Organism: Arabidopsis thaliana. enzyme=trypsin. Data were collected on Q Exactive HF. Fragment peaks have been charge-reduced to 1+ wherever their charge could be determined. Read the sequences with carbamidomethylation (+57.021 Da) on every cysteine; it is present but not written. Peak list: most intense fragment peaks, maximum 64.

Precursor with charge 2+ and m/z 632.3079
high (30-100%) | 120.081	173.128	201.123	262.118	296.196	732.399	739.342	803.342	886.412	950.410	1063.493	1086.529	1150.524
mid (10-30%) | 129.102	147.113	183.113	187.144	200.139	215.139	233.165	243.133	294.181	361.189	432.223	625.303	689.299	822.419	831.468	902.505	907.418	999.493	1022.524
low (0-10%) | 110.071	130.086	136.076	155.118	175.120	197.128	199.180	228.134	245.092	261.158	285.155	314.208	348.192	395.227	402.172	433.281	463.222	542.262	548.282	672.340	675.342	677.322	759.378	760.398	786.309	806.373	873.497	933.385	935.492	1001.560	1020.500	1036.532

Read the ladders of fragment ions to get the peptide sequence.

Taking the precursor at m/z 632.3079 with its charge of 2+, we get a neutral mass of 1262.601 Da.

y series, reading in from the C-terminus, initial value water plus a proton (19.018):
y1 147.113: +128.095 = K
y2 294.181: +147.068 = F
y3 395.227: +101.046 = T
y4 542.262: +147.035 = M(+15.99)
y5 689.299: +147.037 = M(+15.99)
y6 803.342: +114.043 = N
y7 950.410: +147.068 = F
y8 1063.493: +113.083 = L/I
y9 1150.524: +87.031 = S
Gap between the last y ion and the whole peptide (MH+): 113.08 = L/I

Reading from the N-terminal end, the b series starts at a proton (1.007):
b2 201.123: +200.116 = a gap that fits L/I + S, or T + V (order open)
b3 314.208: +113.085 = L/I

Match: ISLFNM(+15.99)M(+15.99)TFK, calculated mass 1262.604 Da. The ladders do not distinguish L from I.

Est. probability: 99%
Peak labels:
m/z 120.081: Imm-F
m/z 129.102: y1-18
m/z 130.086: y1-17
m/z 147.113: y1
m/z 173.128: a2
m/z 183.113: b2-18
m/z 201.123: b2
m/z 233.165: internal LF-28
m/z 261.158: internal LF
m/z 262.118: internal FN
m/z 294.181: y2
m/z 296.196: b3-18
m/z 314.208: b3
m/z 348.192: internal SLF
m/z 395.227: y3
m/z 402.172: y6^2+
m/z 542.262: y4
m/z 625.303: y5-64
m/z 689.299: y5
m/z 739.342: y6-64
m/z 786.309: y6-17
m/z 803.342: y6
m/z 886.412: y7-64
m/z 933.385: y7-17
m/z 950.410: y7
m/z 999.493: y8-64
m/z 1063.493: y8
m/z 1086.529: y9-64
m/z 1150.524: y9